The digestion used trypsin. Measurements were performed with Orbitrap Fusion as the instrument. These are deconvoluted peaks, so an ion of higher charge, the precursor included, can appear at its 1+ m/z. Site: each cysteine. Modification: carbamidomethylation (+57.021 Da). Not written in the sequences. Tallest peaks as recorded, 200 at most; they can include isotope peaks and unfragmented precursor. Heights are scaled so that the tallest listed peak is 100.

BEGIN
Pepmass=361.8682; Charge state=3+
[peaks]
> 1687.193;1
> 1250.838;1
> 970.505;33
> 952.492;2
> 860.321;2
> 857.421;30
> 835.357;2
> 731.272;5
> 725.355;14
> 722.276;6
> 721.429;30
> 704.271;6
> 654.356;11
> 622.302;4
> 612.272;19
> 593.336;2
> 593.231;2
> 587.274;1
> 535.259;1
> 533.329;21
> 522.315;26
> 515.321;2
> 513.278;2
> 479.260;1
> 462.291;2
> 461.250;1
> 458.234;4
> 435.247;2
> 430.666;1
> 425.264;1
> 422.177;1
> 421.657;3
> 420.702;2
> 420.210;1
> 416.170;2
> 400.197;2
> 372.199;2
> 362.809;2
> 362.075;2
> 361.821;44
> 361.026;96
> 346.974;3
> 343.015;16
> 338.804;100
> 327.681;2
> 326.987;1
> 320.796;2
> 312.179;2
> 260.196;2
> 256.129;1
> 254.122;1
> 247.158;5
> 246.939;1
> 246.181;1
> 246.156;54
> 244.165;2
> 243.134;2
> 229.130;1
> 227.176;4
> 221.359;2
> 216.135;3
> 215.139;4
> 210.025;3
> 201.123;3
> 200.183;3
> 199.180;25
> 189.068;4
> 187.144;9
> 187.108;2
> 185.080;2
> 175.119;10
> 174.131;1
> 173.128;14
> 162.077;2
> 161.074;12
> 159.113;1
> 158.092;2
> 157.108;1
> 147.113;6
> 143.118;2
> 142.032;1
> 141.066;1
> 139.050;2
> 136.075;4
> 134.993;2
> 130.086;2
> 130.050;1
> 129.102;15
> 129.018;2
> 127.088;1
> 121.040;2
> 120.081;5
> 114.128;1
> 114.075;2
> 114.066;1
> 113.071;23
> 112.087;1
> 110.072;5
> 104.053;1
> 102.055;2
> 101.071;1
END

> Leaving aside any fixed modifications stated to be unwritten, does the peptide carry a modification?
The answer is no.

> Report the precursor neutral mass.
A neutral mass of 1082.583 Da follows from (m/z − 1.00728) × 3.

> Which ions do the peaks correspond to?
[(175.119, "y1 +R"), (246.156, "y2 +A"), (458.234, "y4 +PD"), (587.274, "y5 +E"), (857.421, "y7 +NR"), (970.505, "y8 +L"), (227.176, "b2 +LL"), (157.108, "y1-H2O"), (158.092, "y1-NH3"), (229.130, "y2-NH3"), (420.210, "y7-H2O^2"), (420.702, "y7-NH3^2"), (952.492, "y8-H2O"), (199.180, "a2"), (400.197, "int NRE"), (513.278, "int LNRE"), (102.055, "immonium E"), (112.087, "immonium R-NH3"), (200.183, "a2 isotope"), (247.158, "y2 isotope")]

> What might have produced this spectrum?
LLNREPDAR
Assignment confidence: 0.99

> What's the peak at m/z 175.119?
m/z 175.119 is assigned as y1, that is, the last residue (R), charge 1+.

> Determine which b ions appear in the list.
b2.